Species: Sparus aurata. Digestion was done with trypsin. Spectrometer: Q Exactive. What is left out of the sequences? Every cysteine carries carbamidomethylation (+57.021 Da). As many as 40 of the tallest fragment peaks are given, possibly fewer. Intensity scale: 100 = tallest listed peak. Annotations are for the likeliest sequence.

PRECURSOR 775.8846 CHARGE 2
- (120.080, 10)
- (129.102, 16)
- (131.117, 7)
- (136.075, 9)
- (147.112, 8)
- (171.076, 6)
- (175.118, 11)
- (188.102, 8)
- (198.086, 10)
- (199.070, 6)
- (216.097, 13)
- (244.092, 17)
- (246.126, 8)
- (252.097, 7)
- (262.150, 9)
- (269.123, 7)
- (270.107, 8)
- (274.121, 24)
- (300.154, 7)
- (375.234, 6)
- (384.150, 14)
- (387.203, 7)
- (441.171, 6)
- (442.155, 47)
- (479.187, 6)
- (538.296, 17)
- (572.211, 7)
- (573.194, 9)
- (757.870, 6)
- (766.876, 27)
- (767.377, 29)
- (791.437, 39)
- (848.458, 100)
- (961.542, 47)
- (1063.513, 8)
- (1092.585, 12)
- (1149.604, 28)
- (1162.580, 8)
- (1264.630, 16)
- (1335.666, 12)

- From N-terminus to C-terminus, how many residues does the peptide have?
  A total of 15 residues.

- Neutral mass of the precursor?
  (m/z − 1.00728) × 2 = 1549.755 Da.

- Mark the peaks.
  y1 +R (175.118), y2 +S (262.150), y3 +L (375.234), y4 +Y (538.296), y7 +PGV (791.437), y8 +G (848.458), y9 +L (961.542), y10 +M (1092.585), y11 +G (1149.604), y12 +D (1264.630), y13 +A (1335.666), b2 +QS (216.097), b2-H2O (198.086), b2-NH3 (199.070), b3-H2O (269.123), b3-NH3 (270.107), b4-H2O (384.150), b5-H2O (441.171), b5-NH3 (442.155), b6-H2O (572.211), b6-NH3 (573.194), a2 (188.102), precursor-H2O++ (766.876), int ADG (244.092), Imm-Y (136.075), precursor-H2O++ iso1 (767.377)

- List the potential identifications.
  QSADGMLGPGVYLSR
Confidence in the match: near certain

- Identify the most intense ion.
  The ion observed at m/z 848.458 is y8. It represents the last 8 residues (GPGVYLSR), charge 1+.

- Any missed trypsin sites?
  None were missed.

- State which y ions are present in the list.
  y1, y2, y3, y4, y7, y8, y9, y10, y11, y12 and y13.